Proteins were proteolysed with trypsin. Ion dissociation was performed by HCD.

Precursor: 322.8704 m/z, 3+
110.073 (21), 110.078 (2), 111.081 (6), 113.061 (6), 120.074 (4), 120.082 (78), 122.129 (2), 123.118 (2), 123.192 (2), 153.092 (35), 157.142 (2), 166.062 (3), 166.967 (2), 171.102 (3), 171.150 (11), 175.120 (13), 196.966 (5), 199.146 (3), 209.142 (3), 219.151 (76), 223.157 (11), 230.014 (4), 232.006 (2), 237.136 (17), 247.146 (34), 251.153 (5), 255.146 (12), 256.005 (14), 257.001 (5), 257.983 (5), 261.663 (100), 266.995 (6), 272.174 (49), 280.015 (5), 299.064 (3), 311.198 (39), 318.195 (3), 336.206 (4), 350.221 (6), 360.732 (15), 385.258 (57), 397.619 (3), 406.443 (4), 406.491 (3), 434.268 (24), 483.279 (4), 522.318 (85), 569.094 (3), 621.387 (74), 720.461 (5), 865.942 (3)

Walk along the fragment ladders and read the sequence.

At charge 3+, a precursor m/z of 322.8704 gives a neutral mass of 965.589 Da.

The y series is read from the C-terminus and starts from water plus a proton (19.018):
y1 175.120: +156.102 = R
y2 272.174: +97.054 = P
y3 385.258: +113.084 = L/I
y4 522.318: +137.060 = H
y5 621.387: +99.069 = V
y6 720.461: +99.074 = V
MH+ exceeds the last y ion by 246.14, corresponding to a gap that may be F + V (this step gives no order)

Result: <gap 246.14>VVHLPR, incomplete where a mass is shown. Mass does not tell L from I, so L stands for either.

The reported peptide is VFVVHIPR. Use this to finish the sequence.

246.14 Da is VF, whose residues add up to 246.137.
Whole peptide: calculated 965.581 Da, measured 965.589.

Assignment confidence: 0.99
Identified fragments:
m/z 110.073: immonium H
m/z 120.082: immonium F
m/z 171.150: int. VV-28
m/z 175.120: y1
m/z 199.146: int. VV
m/z 209.142: int. VH-28
m/z 219.151: a2
m/z 223.157: int. HI-28
m/z 237.136: int. VH
m/z 247.146: b2
m/z 251.153: int. HI
m/z 255.146: y2-17
m/z 261.663: y4^2+
m/z 272.174: y2
m/z 311.198: y5^2+
m/z 336.206: int. VVH
m/z 350.221: int. VHI
m/z 360.732: y6^2+
m/z 385.258: y3
m/z 434.268: y7^2+
m/z 522.318: y4
m/z 621.387: y5
m/z 720.461: y6